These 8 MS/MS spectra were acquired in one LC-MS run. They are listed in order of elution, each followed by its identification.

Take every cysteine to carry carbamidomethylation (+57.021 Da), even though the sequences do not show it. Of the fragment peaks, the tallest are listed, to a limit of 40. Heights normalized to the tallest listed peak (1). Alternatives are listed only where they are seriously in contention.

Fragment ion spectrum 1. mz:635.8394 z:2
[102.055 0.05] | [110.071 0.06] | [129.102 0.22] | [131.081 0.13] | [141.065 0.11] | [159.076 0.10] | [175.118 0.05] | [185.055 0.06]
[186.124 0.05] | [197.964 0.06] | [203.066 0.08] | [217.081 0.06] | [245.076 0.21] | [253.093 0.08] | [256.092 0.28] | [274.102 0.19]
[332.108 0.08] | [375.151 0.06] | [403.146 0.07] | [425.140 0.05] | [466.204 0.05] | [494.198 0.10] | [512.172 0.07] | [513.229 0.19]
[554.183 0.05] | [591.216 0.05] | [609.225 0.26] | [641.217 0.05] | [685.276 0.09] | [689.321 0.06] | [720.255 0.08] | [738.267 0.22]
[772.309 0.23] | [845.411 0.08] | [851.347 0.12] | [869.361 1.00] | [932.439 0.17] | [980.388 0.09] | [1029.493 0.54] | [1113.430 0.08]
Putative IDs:
1) KIPSGVNGVEDR (prob. 90%)
Annotation:
102.055 → imm. E
175.118 → y1
689.321 → y6
845.411 → y8
932.439 → y9
1029.493 → y10
Likely interfering peptide: ASDEPSGDHDEL/2 at m/z 636.25, with b2 159.076, b3 274.102, b4 403.146, y4 513.229, y6 685.276, y7 772.309, y8 869.361, y10 1113.430

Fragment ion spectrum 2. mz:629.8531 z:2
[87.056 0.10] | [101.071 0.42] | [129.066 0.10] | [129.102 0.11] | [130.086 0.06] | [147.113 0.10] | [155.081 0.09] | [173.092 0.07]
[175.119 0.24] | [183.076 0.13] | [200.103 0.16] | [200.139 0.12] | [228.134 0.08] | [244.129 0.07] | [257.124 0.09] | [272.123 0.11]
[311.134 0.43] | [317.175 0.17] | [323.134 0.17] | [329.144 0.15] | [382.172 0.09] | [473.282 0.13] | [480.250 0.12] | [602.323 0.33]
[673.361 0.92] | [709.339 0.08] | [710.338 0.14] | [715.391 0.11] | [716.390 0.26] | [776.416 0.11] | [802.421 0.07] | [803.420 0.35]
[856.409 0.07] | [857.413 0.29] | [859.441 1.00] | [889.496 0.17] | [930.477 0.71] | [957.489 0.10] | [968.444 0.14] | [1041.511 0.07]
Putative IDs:
1) AANILLTDSGGVK (prob. 90%)
Annotation:
87.056 → imm. N
129.102 → y1-H2O
130.086 → y1-NH3
147.113 → y1
257.124 → b3
776.416 → y8
889.496 → y9
Likely interfering peptide: EAQAWAENLAR/2 at m/z 629.81, with y1 175.119, b3 329.144, y4 473.282, y5 602.323, y6 673.361, y7 859.441, y8 930.477

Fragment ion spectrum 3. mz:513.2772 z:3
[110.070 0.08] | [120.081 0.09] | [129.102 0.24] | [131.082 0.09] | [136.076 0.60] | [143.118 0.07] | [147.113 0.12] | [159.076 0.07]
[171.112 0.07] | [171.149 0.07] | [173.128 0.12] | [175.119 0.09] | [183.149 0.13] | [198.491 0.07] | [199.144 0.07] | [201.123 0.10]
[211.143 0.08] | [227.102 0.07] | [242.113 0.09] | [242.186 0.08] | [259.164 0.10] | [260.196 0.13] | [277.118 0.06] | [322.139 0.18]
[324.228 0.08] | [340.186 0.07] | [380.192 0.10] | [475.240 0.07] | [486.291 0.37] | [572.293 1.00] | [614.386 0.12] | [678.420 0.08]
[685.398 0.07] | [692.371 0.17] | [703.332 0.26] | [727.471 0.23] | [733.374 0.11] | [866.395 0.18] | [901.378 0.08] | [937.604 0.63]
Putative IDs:
1) IEHIQALTEELNK (prob. 90%)
Annotation:
110.070 → imm. H
129.102 → y1-H2O
131.082 → y2 2+
147.113 → y1
380.192 → b3
692.371 → b6
733.374 → y6
Likely interfering peptide: SAYMPWGGR/2 at m/z 512.74, with b2 159.076, y1 175.119, b3 322.139, y4 475.240, y5 572.293, y6 703.332, y7 866.395

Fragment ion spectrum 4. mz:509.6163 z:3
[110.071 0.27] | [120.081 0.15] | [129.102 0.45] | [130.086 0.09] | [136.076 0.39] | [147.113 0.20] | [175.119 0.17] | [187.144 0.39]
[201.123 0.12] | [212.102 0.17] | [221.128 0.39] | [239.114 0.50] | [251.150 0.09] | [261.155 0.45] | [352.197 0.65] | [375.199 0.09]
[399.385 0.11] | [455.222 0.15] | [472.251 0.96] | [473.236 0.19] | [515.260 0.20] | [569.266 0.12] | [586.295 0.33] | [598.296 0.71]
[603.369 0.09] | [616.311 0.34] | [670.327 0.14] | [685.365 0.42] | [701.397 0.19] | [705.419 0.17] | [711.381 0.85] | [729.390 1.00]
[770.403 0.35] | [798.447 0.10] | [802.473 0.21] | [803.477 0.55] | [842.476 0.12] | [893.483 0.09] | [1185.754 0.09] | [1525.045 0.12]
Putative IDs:
1) THLYTLIVNPNNK (prob. 99%)
Annotation:
110.071 → imm. H
129.102 → y1-H2O
130.086 → y1-NH3
136.076 → imm. Y
147.113 → y1
212.102 → internal NP
239.114 → b2
251.150 → internal HL
261.155 → y2
352.197 → b3
375.199 → y3
455.222 → y4-NH3
472.251 → y4
515.260 → b4
569.266 → y5-NH3
586.295 → y5
598.296 → b5-H2O
616.311 → b5
685.365 → y6
701.397 → a6
711.381 → b6-H2O
729.390 → b6
798.447 → y7
842.476 → b7

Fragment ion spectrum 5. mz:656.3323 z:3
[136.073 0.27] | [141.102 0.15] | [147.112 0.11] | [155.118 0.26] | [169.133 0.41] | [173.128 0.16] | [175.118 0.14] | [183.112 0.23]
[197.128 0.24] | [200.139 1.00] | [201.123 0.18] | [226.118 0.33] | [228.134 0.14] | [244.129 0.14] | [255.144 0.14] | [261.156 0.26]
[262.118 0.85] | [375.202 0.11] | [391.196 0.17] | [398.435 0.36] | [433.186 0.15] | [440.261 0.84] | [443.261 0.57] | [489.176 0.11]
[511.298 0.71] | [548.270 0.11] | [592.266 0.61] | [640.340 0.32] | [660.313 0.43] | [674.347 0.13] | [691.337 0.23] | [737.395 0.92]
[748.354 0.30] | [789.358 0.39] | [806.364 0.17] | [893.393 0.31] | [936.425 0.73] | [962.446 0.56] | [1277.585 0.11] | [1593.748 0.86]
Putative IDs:
1) DKFPILDTGENPEAPAPR (prob. 90%)
Annotation:
175.118 → y1
226.118 → b2-H2O
244.129 → b2
255.144 → y2-NH3
391.196 → b3
440.261 → y4
511.298 → y5
640.340 → y6
737.395 → y7
Likely interfering peptide: FNIFEGCPQAK/2 at m/z 655.81, with y1 147.112, b2 262.118, b3 375.202, y4 443.261, y6 660.313, y7 789.358, y8 936.425

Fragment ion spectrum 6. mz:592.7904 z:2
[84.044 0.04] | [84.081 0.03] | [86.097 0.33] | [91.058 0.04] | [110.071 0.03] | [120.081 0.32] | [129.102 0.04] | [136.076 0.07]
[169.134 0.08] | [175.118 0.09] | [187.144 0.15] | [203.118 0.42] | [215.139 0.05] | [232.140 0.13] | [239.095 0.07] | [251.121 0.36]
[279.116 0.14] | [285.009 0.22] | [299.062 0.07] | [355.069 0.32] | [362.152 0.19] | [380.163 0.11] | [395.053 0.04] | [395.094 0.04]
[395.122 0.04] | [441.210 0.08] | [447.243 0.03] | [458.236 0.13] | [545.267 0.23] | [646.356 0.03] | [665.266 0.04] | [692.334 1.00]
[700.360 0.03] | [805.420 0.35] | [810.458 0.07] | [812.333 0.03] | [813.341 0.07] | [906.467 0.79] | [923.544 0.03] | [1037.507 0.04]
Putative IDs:
1) FMTIFSPEGR (prob. 99%)
Annotation:
84.044 → imm. E-H2O
86.097 → imm. L/I
120.081 → imm. F
175.118 → y1
187.144 → internal TI-CO
215.139 → internal TI
232.140 → y2
251.121 → a2
279.116 → b2
362.152 → b3-H2O
380.163 → b3
441.210 → y4-NH3
458.236 → y4
545.267 → y5
692.334 → y6
805.420 → y7
906.467 → y8
1037.507 → y9

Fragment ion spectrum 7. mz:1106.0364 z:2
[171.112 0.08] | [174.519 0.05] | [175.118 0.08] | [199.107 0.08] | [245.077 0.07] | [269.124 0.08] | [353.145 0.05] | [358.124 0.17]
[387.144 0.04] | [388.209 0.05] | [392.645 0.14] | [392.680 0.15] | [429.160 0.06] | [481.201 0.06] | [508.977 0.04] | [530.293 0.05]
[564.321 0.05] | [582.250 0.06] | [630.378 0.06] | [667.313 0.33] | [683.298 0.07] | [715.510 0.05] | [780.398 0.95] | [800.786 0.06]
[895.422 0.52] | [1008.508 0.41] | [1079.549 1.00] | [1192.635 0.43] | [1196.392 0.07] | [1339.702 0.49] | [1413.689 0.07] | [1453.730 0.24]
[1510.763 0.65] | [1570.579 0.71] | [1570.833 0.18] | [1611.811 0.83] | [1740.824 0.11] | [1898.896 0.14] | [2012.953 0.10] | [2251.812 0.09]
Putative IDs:
1) TPNGTETGNFLALDLGGTNYR (prob. 99%)
Annotation:
171.112 → a2
175.118 → y1
199.107 → b2
269.124 → internal PNG
353.145 → b4-NH3
582.250 → b6-H2O
667.313 → y6
683.298 → b7-H2O
780.398 → y7
895.422 → y8
1008.508 → y9
1079.549 → y10
1192.635 → y11
1339.702 → y12
1453.730 → y13
1510.763 → y14
1611.811 → y15
1740.824 → y16
1898.896 → y18
2012.953 → y19

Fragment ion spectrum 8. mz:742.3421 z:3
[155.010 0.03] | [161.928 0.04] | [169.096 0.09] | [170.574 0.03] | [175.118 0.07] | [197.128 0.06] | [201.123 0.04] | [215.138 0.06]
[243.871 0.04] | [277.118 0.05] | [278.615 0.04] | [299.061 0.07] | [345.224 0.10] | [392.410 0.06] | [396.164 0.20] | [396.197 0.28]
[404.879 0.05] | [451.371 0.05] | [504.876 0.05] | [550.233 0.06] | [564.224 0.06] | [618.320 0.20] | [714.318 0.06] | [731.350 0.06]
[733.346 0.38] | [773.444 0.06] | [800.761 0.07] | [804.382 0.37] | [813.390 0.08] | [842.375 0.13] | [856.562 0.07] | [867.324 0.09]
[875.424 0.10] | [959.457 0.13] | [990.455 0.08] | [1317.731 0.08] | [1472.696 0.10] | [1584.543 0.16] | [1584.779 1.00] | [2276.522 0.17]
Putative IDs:
1) NPPGFAFVEFEDAADASDAVR (prob. 90%)
Annotation:
175.118 → y1
345.224 → y3
618.320 → y6
714.318 → b7-NH3
731.350 → b7
733.346 → y7
804.382 → y8
813.390 → b8-NH3
875.424 → y9
959.457 → b9
990.455 → y10

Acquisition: Organism of origin: Schistosoma mansoni. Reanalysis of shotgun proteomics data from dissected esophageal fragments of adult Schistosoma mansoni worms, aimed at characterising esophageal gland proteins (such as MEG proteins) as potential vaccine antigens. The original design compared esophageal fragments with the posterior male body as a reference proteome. Enzyme: trypsin. The measurements were made on Q Exactive HF.